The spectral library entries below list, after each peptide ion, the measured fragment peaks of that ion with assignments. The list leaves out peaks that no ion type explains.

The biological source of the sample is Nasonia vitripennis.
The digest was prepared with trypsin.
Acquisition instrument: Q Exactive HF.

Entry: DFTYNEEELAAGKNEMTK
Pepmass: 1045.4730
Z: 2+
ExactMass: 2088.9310
mass_to_charge: [147.1123,235.1067,244.0920,248.1596,263.1020,346.1388,364.1495,379.2039,509.2015,622.2855,750.3872,753.2704,770.2981,782.3689,807.4024,863.9017,878.4391,914.4250,949.4749,1036.9589,1062.5587,1191.6030,1320.6421,1431.6685,1449.6840,1563.7272,1726.8042]
abundance: [22,43,16,36,46,57,64,18,26,37,16,18,29,22,91,30,89,25,100,40,63,55,58,15,38,56,21]
label: ["y1","a2","internal-NE","y2","b2","b3-H2O","b3","y3","b4-H2O","y5","y6","b6-NH3","b6","y14(2+)","y7","y15(2+)","y8","y16(2+)","y9","prec-NH3(2+)","y10","y11","y12","y13-H2O","y13","y14","y15"]
Probability: 0.99

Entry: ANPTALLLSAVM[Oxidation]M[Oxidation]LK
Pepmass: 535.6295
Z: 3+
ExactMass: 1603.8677
mass_to_charge: [129.1021,130.0862,147.1129,158.0923,169.0604,186.0871,252.1325,270.1446,298.2103,327.1706,383.2286,407.2304,455.2230,490.2697,496.3123,551.2825,554.2668,568.3082,589.3375,609.3949,653.3328,660.3771,664.3643,681.3907,724.3718,747.4059,811.4030,860.4836,924.4852,973.5668,1037.5752]
abundance: [46,19,31,16,58,73,28,47,16,22,66,20,8,34,53,33,53,50,46,17,67,38,20,35,44,100,96,33,31,14,16]
label: ["y1-H2O","y1-NH3","y1","a2","b2-NH3","b2","internal-PTA-H2O","internal-PTA","internal-ALL","y5(2+)","internal-PTAL","y3","b5","y4-CH4SO","internal-PTALL","b6-NH3","y4","b6","y5-CH4SO","internal-PTALLL","y5","y6-CH4SO","b7-NH3","b7","y6","y7-CH4SO","y7","y8-CH4SO","y8","y9-CH4SO","y9"]
Probability: 0.99

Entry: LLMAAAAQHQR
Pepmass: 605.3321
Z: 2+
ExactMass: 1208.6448
mass_to_charge: [86.0969,101.0711,104.0531,110.0714,175.0897,175.1188,199.1803,203.0844,227.1751,274.1215,303.1783,316.1682,355.6897,358.2155,387.2042,391.2047,426.7258,429.2513,440.2335,492.2437,548.7901,568.2946,639.3306,710.3684,764.3740,781.4060,835.4185,852.4416,983.4832]
abundance: [75,11,20,76,10,44,99,10,100,15,11,11,7,20,9,21,22,9,17,50,19,20,48,67,7,88,7,86,85]
label: ["Imm-L/I","Imm-Q","Imm-M","Imm-H","internal-MA-CO","y1","a2","internal-MA","b2","internal-MAA","y2","internal-LMA","y6(2+)","b3","internal-LMAA","y7(2+)","y8(2+)","b4","y3","y9(2+)","y10(2+)","y4","y5","y6","y7-NH3","y7","y8-NH3","y8","y9"]
Probability: 0.99

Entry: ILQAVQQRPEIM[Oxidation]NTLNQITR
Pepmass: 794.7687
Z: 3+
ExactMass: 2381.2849
mass_to_charge: [175.1184,199.1801,227.1750,299.1711,313.1847,355.2324,412.2527,426.2675,631.3470,744.4399,801.4218,833.4495,865.4539,897.4871,920.4734,920.9623,929.4859,947.0132,959.5217,979.0190,1014.5313,1046.5621,1069.5431,1070.0426,1078.5685,1135.1052]
abundance: [37,86,50,10,23,47,9,35,13,11,26,9,24,46,9,33,68,32,11,70,100,46,9,30,70,14]
label: ["y1","a2","b2","internal-QAV","internal-LQA","b3","internal-LQAV","b4","y5","y6","y13(2+)","y14-CH4SO(2+)","y14(2+)","y15-CH4SO(2+)","y15-H2O(2+)","y15-NH3(2+)","y15(2+)","y16-CH4SO(2+)","y8","y16(2+)","y17(2+)","y18-CH4SO(2+)","y18-H2O(2+)","y18-NH3(2+)","y18(2+)","y19(2+)"]
Probability: 0.99

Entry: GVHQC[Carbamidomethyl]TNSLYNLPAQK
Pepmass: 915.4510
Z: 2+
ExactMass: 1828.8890
mass_to_charge: [129.1020,147.1127,169.0966,257.1595,258.1433,266.1241,275.1711,276.1449,294.1548,297.1548,422.2133,443.2598,556.3436,582.2468,670.3896,797.3256,833.4534,837.4059,884.3662,906.9412,979.4468,997.4505,1033.5652,1132.5240,1160.5104,1274.5581,1370.6160,1387.6372,1408.6820,1536.7412]
abundance: [15,8,5,8,10,12,12,17,30,17,15,100,13,7,13,6,10,24,7,10,6,11,6,33,10,12,6,29,14,9]
label: ["a2","y1","internal-PA","y2-H2O","y2-NH3","internal-HQ","y2","b3-H2O","b3","internal-PAQ","b4","y4","y5","b5","y6","b7","y7","y14(2+)","b8","prec-NH3(2+)","b9-H2O","b9","y9","a10","b10","b11","b12-NH3","b12","y12","y13"]
Probability: 0.99